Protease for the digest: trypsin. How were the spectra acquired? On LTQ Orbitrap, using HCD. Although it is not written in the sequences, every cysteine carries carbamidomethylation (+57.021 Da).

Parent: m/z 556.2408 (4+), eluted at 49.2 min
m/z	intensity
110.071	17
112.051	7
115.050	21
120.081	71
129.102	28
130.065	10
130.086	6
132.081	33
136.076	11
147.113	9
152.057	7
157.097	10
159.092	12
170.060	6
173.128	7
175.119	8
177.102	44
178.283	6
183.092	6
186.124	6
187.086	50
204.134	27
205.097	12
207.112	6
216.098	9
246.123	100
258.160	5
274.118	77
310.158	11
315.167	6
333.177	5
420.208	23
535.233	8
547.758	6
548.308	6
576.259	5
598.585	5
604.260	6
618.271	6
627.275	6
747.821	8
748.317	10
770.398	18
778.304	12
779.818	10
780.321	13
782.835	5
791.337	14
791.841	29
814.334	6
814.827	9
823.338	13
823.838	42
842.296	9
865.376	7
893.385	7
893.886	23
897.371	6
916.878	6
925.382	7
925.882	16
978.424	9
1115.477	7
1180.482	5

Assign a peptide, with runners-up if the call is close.
SWVGFSGGQHHTVCM(ox)DSEGK - 0.99

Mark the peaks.
110.071 imm. H
115.050 int. GG
120.081 imm. F
129.102 y1-H2O
130.086 y1-NH3
147.113 y1
157.097 int. VG
159.092 imm. W
177.102 int. GF-CO
186.124 y2-H2O
204.134 y2
205.097 int. GF
246.123 a2
274.118 b2
315.167 y3-H2O
333.177 y3
420.208 y4
535.233 y5
618.271 y6-CH4SO
747.821 y14-CH4SO^2
748.317 y14-CH4SO^2 13C
778.304 y7-CH4SO
779.818 y14^2
780.321 y14^2 13C
791.337 y15-CH4SO^2
814.334 y15-H2O^2
814.827 y15-NH3^2
823.338 y15^2
842.296 y7
893.385 y17-CH4SO^2
925.382 y17^2
978.424 y9-CH4SO
1115.477 y10-CH4SO